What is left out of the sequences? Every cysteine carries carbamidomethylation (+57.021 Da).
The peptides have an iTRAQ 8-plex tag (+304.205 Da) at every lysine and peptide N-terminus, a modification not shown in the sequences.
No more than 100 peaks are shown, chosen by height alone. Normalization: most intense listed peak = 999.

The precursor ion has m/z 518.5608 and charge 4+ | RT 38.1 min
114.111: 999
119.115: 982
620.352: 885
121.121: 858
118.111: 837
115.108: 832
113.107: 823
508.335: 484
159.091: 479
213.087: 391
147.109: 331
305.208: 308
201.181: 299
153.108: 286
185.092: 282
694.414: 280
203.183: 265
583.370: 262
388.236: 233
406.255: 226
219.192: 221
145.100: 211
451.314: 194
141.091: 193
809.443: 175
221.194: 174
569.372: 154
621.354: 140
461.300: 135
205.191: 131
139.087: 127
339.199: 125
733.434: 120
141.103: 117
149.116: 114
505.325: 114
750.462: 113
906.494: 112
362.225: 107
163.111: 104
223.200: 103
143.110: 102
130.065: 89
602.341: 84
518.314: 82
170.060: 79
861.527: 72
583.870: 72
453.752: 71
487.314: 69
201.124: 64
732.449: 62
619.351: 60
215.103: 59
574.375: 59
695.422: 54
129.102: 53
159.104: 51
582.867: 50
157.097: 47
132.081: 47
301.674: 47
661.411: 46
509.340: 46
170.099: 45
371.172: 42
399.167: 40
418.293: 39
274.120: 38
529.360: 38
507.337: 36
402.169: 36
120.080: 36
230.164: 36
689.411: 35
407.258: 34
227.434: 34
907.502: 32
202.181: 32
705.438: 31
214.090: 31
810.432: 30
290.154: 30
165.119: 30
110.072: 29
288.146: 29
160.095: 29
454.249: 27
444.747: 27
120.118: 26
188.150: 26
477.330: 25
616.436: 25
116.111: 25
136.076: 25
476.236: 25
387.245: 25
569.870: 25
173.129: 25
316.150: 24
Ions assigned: 451.314 [y1 +K]; 508.335 [y2 +G]; 694.414 [y3 +W]; 809.443 [y4 +D]; 906.494 [y5 +P]; 453.752 [y5(2+)]; 406.255 [b1 +T]; 505.325 [b2 +V]; 620.352 [b3 +D]; 733.434 [b4 +L]; 583.370 [b5(2+) +K]; 689.411 [b7(2+) +PD]; 339.199 [y3-NH3(2+)]; 444.747 [y5-H2O(2+)]; 487.314 [b2-H2O]; 602.341 [b3-H2O]; 477.330 [a2]; 705.438 [a4]; 399.167 [PDW internal]; 661.411 [DLK internal]; 159.091 [immonium W]; 305.208 [intact tag]; 113.107 [tag reporter]; 114.111 [tag reporter]; 115.108 [tag reporter]; 116.111 [tag reporter]; 118.111 [tag reporter]; 119.115 [tag reporter]; 120.118 [tag reporter]; 121.121 [tag reporter]; 160.095 [immonium W M+1]; 407.258 [b1 M+1]; 454.249 [y5(2+) M+1]; 509.340 [y2 M+1]; 583.870 [b5(2+) M+1]; 621.354 [b3 M+1]; 695.422 [y3 M+1]; 907.502 [y5 M+1]
Best candidate: TVDLKPDWGK
Est. probability: 99%
Competing matches: none
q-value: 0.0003 | Measured neutral mass: 2070.214 Da | Order not shown by the fragments: none

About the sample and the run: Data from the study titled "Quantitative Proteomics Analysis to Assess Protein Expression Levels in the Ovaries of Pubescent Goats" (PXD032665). The sample is from Capra hircus. The sample: strain: Anhui white goat; material: ovary; itraq mix: prepubertal and pubertal ovaries. Enzyme used for proteolysis: trypsin. Instrument used: Q Exactive HF.